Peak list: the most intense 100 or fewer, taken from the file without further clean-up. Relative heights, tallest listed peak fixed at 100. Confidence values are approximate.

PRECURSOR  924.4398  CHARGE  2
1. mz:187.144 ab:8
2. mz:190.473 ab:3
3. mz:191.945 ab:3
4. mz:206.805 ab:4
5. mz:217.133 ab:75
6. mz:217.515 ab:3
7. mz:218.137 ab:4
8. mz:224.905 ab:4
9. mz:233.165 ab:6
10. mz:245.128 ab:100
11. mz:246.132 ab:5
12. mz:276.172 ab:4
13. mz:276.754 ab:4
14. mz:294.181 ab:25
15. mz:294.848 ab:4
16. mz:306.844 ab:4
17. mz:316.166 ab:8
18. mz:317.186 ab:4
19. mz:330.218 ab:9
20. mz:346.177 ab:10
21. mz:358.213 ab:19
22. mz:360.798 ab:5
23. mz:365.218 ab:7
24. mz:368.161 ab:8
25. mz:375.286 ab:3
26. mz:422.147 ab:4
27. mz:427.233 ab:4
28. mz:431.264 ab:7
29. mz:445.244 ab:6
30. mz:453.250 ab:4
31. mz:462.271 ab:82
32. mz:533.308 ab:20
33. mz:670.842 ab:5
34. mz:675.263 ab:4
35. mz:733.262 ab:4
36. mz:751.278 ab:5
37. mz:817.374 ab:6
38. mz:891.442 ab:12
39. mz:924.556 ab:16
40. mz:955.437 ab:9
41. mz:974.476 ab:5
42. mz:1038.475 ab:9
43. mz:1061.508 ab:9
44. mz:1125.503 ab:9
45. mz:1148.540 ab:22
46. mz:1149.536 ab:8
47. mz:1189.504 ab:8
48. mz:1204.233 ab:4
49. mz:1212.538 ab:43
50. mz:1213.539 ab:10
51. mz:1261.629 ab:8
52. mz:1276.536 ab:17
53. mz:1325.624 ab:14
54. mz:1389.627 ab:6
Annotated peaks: 294.181: y2 +FK, 365.218: y3 +A, 462.271: y4 +P, 533.308: y5 +A, 955.437: y9, 1189.504: y11 +SM[+15.9949], 1276.536: y12 +S, 1389.627: y13 +I, 817.374: y15(2+) +PF, 276.172: y2-H2O, 445.244: y4-NH3, 891.442: y9-CH4SO, 1038.475: y10-CH4SO, 1125.503: y11-CH4SO, 1212.538: y12-CH4SO, 1325.624: y13-CH4SO, 187.144: a2, 316.166: PAF internal, 346.177: TPF internal, 358.213: PFI internal, 1213.539: y12-CH4SO+i
Rank 1: LTPFISSM[+15.9949]GSM[+15.9949]MAPAFK
Confidence in the match: 65%
Also possible: LTPFISSM[+15.9949]GSMM[+15.9949]APAFK [35%]
Protein match: Heat shock protein, Hsp20 family (CT1970, Q8KB28) | Position in protein: 22-38 | Protein's organism: Chlorobaculum tepidum | Precursor neutral mass: 1846.865 Da

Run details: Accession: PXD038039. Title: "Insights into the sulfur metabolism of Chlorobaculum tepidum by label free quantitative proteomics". The sample originates from Chlorobaculum tepidum TLS. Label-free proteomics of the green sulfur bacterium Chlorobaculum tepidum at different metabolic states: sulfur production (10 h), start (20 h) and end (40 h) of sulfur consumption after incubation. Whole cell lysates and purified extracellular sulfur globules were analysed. The sample: material: whole cell lysate; time: 40 hours post incubation. Digestion enzyme: trypsin. Fragmented using HCD.